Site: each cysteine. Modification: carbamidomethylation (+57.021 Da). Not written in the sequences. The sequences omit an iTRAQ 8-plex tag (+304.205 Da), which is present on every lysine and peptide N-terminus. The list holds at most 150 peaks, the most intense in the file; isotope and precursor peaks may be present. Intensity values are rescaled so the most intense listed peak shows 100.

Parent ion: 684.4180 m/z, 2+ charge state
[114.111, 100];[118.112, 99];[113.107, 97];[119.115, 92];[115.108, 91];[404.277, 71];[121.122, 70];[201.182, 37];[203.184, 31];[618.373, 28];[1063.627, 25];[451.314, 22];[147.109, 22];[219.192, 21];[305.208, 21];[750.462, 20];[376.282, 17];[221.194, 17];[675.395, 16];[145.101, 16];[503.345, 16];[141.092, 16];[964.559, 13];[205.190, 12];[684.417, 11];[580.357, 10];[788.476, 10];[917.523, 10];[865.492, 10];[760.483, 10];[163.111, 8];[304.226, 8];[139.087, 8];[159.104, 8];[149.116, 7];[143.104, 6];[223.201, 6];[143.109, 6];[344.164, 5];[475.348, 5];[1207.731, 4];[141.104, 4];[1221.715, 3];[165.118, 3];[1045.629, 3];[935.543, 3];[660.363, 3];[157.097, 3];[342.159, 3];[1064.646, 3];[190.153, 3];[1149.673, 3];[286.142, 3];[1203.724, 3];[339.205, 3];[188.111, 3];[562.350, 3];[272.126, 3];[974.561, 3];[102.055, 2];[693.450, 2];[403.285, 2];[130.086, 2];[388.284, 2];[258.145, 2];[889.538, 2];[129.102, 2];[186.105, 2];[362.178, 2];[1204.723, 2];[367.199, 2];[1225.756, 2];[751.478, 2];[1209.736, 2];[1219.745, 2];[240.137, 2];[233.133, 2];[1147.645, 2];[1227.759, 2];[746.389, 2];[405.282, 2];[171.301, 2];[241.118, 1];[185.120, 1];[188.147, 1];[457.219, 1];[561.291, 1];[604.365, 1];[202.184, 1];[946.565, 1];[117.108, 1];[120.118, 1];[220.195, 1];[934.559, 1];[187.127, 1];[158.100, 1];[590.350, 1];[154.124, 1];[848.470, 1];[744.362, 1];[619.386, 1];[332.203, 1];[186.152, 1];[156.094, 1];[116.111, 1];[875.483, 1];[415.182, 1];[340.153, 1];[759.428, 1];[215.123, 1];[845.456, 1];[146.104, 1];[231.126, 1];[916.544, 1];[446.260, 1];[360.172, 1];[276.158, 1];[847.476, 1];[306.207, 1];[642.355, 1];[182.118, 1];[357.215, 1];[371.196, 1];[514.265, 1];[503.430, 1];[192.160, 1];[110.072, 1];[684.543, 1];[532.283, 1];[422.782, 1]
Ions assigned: 451.314 = y1, 580.357 = y2, 693.450 = y3, 750.462 = y4, 865.492 = y5, 964.559 = y6, 404.277 = b1, 503.345 = b2, 618.373 = b3, 675.395 = b4, 788.476 = b5, 917.523 = b6, 562.350 = y2-H2O, 847.476 = y5-H2O, 848.470 = y5-NH3, 376.282 = a1, 475.348 = a2, 760.483 = a5, 684.417 = precursor(2+), 415.182 = internal DGLE, 102.055 = imm. E, 305.208 = cleaved tag, 113.107 = reporter, 114.111 = reporter, 115.108 = reporter, 116.111 = reporter, 117.108 = reporter, 118.112 = reporter, 119.115 = reporter, 120.118 = reporter, 121.122 = reporter, 405.282 = b1 M+1
Peptide call: VVDGLEK
Posterior probability: 99%
Modifications: only the fixed ones | Molecular formula: C47[13C]14H106N14[15N]2O18 | Theoretical neutral mass: 1366.8281 Da | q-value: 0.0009

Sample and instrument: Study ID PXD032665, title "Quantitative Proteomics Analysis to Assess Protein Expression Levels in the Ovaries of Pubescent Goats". Species: Capra hircus. Conditions of this sample: strain: Anhui white goat; material: ovary; itraq mix: prepubertal and pubertal ovaries. For digestion, trypsin was used. The spectra were recorded on Q Exactive HF.